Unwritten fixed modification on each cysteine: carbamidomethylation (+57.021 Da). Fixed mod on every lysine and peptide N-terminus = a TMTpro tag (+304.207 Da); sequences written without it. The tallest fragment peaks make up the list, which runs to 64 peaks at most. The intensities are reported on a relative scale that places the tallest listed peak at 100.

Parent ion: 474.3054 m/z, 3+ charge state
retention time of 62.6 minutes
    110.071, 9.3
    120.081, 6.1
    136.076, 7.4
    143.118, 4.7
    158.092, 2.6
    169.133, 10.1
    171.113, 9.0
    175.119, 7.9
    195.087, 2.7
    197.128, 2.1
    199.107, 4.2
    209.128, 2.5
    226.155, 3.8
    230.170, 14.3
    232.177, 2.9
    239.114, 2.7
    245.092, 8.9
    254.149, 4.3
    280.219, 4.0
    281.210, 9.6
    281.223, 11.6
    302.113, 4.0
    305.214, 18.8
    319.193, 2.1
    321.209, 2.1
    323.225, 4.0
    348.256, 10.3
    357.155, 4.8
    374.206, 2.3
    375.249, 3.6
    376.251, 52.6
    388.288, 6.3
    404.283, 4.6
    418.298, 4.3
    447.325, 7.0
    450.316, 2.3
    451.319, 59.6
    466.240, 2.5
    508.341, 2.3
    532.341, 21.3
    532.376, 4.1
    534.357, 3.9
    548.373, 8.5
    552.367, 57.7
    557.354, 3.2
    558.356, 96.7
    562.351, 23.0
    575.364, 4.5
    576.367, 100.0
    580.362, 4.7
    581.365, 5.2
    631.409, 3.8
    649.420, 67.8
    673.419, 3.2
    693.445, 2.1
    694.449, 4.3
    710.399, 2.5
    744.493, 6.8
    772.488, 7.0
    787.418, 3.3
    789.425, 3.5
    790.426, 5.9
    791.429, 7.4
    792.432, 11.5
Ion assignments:
ion	m/z
y1	451.32
y2	552.37
y3	649.42
b1	376.25
b3	576.37
b4	673.42
b5	772.49
y2-H2O	534.36
y3-H2O	631.41
b3-H2O	558.36
a1	348.26
a2	447.33
a3	548.37
a5	744.49
int. PV-CO	169.13
int. TP-CO	171.11
int. PV	197.13
int. TP	199.11
whole tag	305.21
Leading candidate: AVTPVPTK (confidence 99%)
Mods: only the fixed ones
Calculated monoisotopic mass: 1419.8946 Da
Precursor mass error: -0.2 ppm
Bonds covered: 6 of 7
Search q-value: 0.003
Taxon: Mus musculus

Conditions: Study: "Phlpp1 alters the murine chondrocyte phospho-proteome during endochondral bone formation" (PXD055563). This sample is of Mus musculus origin. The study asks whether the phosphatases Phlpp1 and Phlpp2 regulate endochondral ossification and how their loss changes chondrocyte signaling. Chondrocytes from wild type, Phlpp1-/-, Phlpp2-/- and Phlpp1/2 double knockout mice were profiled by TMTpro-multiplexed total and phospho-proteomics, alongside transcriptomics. Sample details: material: chondrocytes; extract: total protein (unenriched); fraction: 01. Protein cleavage by trypsin. Acquisition was done on Orbitrap Fusion Lumos.